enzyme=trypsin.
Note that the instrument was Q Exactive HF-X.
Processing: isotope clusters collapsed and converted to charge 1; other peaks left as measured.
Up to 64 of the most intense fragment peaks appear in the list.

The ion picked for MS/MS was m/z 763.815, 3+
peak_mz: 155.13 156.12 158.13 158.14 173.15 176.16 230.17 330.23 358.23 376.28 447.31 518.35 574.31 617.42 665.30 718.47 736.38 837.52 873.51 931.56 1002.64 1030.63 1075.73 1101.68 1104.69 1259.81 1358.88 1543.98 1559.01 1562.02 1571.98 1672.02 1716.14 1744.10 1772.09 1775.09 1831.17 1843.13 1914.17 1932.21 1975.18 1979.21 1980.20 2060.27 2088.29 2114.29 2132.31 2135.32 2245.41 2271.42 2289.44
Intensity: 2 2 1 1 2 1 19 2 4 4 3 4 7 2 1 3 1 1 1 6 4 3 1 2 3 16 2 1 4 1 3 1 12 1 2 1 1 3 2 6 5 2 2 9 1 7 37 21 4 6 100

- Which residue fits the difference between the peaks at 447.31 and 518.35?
  The gap is 71.04, which matches alanine (A), residue mass 71.04.

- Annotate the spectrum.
  376.28 -> y1 | 447.31 -> y2 | 518.35 -> y3 | 617.42 -> y4 | 718.47 -> y5 | 1075.73 -> y6 | 1259.81 -> y8 | 1358.88 -> y9 | 1716.14 -> y10 | 1831.17 -> y11 | 1932.21 -> y12 | 358.23 -> b1 | 574.31 -> b3 | 931.56 -> b4 | 1030.63 -> b5 | 1571.98 -> b8 | 1772.09 -> b10 | 1843.13 -> b11 | 1914.17 -> b12 | 330.23 -> a1 | 1002.64 -> a5 | 1543.98 -> a8 | 1744.10 -> a10 | 2289.44 -> prec | 230.17 -> tag ion

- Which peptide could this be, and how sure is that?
  (+229.16)-QTDK(+229.16)VPSK(+229.16)TVAAK(+229.16)
Chance of being right: 99%